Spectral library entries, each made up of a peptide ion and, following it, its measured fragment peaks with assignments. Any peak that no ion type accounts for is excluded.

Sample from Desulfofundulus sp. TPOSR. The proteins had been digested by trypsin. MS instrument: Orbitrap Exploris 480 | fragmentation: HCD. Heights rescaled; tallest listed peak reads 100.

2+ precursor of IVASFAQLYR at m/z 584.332
<pre>
(120.081;5) (immonium F);
(136.076;27) (immonium Y);
(143.119;6) (int(VA-CO));
(158.093;2) (y1-NH3);
(171.114;4) (int(VA));
(175.120;12) (y1);
(185.166;57) (a2);
(213.161;33) (b2);
(242.151;10) (int(QL));
(284.198;6) (b3);
(321.160;2) (y2-NH3);
(338.184;4) (y2);
(451.273;3) (y3);
(469.254;2) (y8-H2O²⁺);
(579.325;7) (y4);
(650.368;18) (y5);
(797.436;15) (y6);
(812.466;19) (b8-H2O);
(884.467;31) (y7);
(937.498;4) (y8-H2O);
(955.504;100) (y8);
(1054.575;12) (y9)
</pre>
How sure: secure, 99%

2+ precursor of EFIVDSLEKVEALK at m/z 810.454
<pre>
(129.103;21) (y1-H2O);
(147.114;26) (y1);
(249.125;28) (a2);
(260.198;13) (y2);
(277.120;100) (b2);
(331.236;15) (y3);
(372.193;12) (b3-H2O);
(390.204;57) (b3);
(460.276;10) (y4);
(489.274;9) (b4);
(559.347;11) (y5);
(566.318;16) (y10²⁺);
(615.852;23) (y11²⁺);
(672.393;33) (y12²⁺);
(687.439;9) (y6);
(801.445;39) (prec-H2O²⁺);
(816.484;27) (y7);
(929.569;16) (y8);
(1016.603;35) (y9);
(1131.630;96) (y10);
(1230.701;72) (y11);
(1343.795;19) (y12)
</pre>
How sure: secure, 99%

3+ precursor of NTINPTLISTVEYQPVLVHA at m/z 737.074
<pre>
(101.071;9) (immonium Q);
(102.056;15) (immonium E);
(110.072;16) (immonium H);
(136.076;60) (immonium Y);
(169.135;8) (int(PV-CO));
(173.130;9) (int(IS-CO));
(185.166;11) (int(VL-CO));
(188.104;16) (a2);
(197.129;9) (int(PV));
(198.090;14) (b2-H2O);
(201.125;10) (int(IS));
(213.162;8) (int(VL));
(215.140;10) (int(TI));
(216.099;30) (b2);
(227.115;50) (y2);
(229.119;12) (int(VE));
(292.131;21) (int(YQ));
(310.213;12) (int(PVL));
(311.173;12) (b3-H2O);
(318.199;15) (y6²⁺);
(326.184;14) (y3);
(329.185;10) (b3);
(409.286;7) (int(PVLV));
(426.236;8) (int(TINP));
(439.267;24) (y4);
(443.229;13) (b4);
(546.339;11) (int(PVLVH));
(635.390;100) (y6);
(719.378;9) (y13-H2O²⁺);
(746.419;26) (y7-NH3);
(754.410;25) (b7);
(849.489;7) (b8-H2O);
(850.470;11) (b8-NH3);
(867.488;10) (b8);
(926.514;28) (y8);
(937.516;7) (b9-NH3);
(1037.557;10) (b10-H2O);
(1038.554;13) (b10-NH3);
(1055.562;33) (b10)
</pre>
How sure: secure, 99%